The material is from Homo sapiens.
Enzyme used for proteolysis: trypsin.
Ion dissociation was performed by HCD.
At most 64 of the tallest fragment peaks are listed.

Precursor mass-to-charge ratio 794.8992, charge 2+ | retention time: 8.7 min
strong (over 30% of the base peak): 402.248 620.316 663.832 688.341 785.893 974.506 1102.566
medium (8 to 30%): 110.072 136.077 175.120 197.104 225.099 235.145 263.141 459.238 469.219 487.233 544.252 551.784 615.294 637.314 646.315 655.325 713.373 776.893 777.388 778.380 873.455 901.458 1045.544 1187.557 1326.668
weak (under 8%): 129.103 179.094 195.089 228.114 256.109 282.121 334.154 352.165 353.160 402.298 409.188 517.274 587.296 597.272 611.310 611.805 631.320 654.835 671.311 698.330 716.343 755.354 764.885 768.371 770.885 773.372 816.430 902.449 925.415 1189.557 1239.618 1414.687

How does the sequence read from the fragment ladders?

With m/z 794.8992 and charge 2+, the precursor has a neutral mass of 1587.784 Da.

Here is the y series, read from the C-terminus and starting from water plus a proton (19.018):
y1 175.120: +156.102 = R
y3 402.248: +227.128 = a gap that may be A + R, or L/I + N, or Q + V (this step gives no order)
y4 517.274: +115.026 = D
y5 631.320: +114.046 = N
y6 688.341: +57.021 = G
y7 816.430: +128.089 = K
y8 873.455: +57.025 = G
y9 974.506: +101.051 = T
y10 1045.544: +71.038 = A
y11 1102.566: +57.022 = G
y12 1239.618: +137.052 = H
y13 1326.668: +87.050 = S
How far from the last y ion to MH+? 262.12 = a gap that may be V + Y (this step gives no order)

b ladder, starting at 1.007 for a proton, read from the N-terminus:
b2 263.141: +262.134 = a gap that may be V + Y (this step gives no order)
b4 487.233: +224.092 = a gap that may be H + S (this step gives no order)
b5 544.252: +57.019 = G
b6 615.294: +71.042 = A
b7 716.343: +101.049 = T
b8 773.372: +57.029 = G
b9 901.458: +128.086 = K
b? 1187.557: +286.099 = a gap, not read here
b? 1414.687: +227.130 = a gap that may be A + R, or L/I + N, or Q + V (this step gives no order)
Spacing between the final b ion and MH+ minus water: 156.09 = R

Together the steps give [262.134 Da]SHGATGKGND[227.130 Da]R, with each open stretch written as its mass.

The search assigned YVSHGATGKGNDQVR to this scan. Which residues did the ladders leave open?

YV weighs 262.132, for the gap of 262.134.
QV weighs 227.127, for the gap of 227.130.
Its calculated mass is 1587.775 Da, and the precursor gives 1587.784.

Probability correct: 99%
Annotation:
imm H	110.072
imm Y	136.077
y1	175.120
internal-HG	195.089
internal-SH-CO	197.104
internal-SH	225.099
a2	235.145
b2	263.141
internal-SHG	282.121
internal-SHGA	353.160
y3	402.248
a4	459.238
b4-H2O	469.219
b4	487.233
y4	517.274
b5	544.252
y11++	551.784
a6	587.296
b6-H2O	597.272
y12-H2O++	611.310
y12-NH3++	611.805
b6	615.294
y12++	620.316
y5	631.320
y13-H2O++	654.835
y13-NH3++	655.325
y13++	663.832
y6-NH3	671.311
y6	688.341
b7-H2O	698.330
y14++	713.373
b7	716.343
b8-H2O	755.354
b8	773.372
precursor-H2O++	785.893
y7	816.430
y8	873.455
b9	901.458
y9	974.506
y10	1045.544
y11	1102.566
b12	1187.557
y12	1239.618
y13	1326.668
b14	1414.687